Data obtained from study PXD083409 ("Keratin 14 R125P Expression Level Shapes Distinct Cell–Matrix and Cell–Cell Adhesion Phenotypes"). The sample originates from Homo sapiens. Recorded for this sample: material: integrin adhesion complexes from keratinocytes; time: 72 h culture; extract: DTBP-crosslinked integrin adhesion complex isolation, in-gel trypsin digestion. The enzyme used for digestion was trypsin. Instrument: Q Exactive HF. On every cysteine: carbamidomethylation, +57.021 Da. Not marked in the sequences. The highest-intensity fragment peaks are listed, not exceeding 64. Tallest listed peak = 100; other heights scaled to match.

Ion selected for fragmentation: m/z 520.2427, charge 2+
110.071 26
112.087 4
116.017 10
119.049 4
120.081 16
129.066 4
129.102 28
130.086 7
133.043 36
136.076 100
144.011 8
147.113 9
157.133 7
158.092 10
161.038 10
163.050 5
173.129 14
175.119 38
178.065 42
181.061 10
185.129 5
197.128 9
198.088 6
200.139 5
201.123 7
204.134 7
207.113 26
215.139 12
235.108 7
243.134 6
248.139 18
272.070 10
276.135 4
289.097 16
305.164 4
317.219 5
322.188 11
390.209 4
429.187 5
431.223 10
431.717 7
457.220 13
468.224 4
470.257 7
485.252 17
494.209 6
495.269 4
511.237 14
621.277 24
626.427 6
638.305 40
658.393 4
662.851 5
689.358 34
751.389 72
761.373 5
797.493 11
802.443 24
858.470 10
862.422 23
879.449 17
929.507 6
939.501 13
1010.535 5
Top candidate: CQLH(+15.99)YFR
Certainty: 90%
Formula: C46H66N14O12S | Calculated mass: 1038.4705 Da | Precursor mass error: +0.3 ppm | Intensity explained: 52% | Bonds covered: 6 of 6 | Protein: Laminin subunit beta-3 (LAMB3, Q13751) | Location: 358-364 | Observed mass: 1038.471 Da
Labelled peaks:
110.071 26 imm H
112.087 4 imm R-NH3
116.017 10 ?
119.049 4 ?
120.081 16 imm F
129.066 4 ?
129.102 28 ?
130.086 7 ?
133.043 36 a1
136.076 100 imm Y
144.011 8 ?
147.113 9 ?
157.133 7 ?
158.092 10 y1-NH3
161.038 10 ?
163.050 5 ?
173.129 14 ?
175.119 38 y1
178.065 42 ?
181.061 10 ?
185.129 5 ?
197.128 9 ?
198.088 6 ?
200.139 5 ?
201.123 7 ?
204.134 7 ?
207.113 26 ?
215.139 12 ?
235.108 7 ?
243.134 6 ?
248.139 18 ?
272.070 10 b2-NH3
276.135 4 ?
289.097 16 b2
305.164 4 y2-NH3
317.219 5 ?
322.188 11 y2
390.209 4 ?
429.187 5 ?
431.223 10 ?
431.717 7 y6-NH3^2
457.220 13 ?
468.224 4 y3-NH3
470.257 7 ?
485.252 17 y3
494.209 6 ?
495.269 4 ?
511.237 14 precursor-H2O^2
621.277 24 y4-NH3
626.427 6 ?
638.305 40 y4
658.393 4 ?
662.851 5 ?
689.358 34 ?
751.389 72 y5
761.373 5 ?
797.493 11 ?
802.443 24 ?
858.470 10 ?
862.422 23 y6-NH3
879.449 17 y6
929.507 6 ?
939.501 13 ?
1010.535 5 ?